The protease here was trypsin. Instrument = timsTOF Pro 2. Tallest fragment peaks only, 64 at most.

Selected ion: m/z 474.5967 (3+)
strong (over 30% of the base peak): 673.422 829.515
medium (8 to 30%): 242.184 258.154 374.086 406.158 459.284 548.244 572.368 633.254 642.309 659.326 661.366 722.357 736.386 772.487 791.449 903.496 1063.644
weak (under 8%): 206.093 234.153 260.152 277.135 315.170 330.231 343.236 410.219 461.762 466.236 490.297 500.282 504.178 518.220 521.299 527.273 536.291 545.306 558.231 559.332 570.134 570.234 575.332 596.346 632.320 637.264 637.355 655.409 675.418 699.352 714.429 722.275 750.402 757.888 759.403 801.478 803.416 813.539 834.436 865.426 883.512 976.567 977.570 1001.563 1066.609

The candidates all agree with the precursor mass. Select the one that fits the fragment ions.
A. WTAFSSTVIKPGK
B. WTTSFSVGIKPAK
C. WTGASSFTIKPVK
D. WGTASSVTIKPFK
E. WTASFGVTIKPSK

E, peptide WTASFGVTIKPSK. A count of matched b and y ions gives 1 for A, 0 for B, 1 for C, 0 for D and 6 for E.

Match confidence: 0.99
What each peak is: y4 (459.284), y5 (572.368), y6-H2O (655.409), y6 (673.422), y7 (772.487), y8 (829.515), y9 (976.567), y9+i (977.570)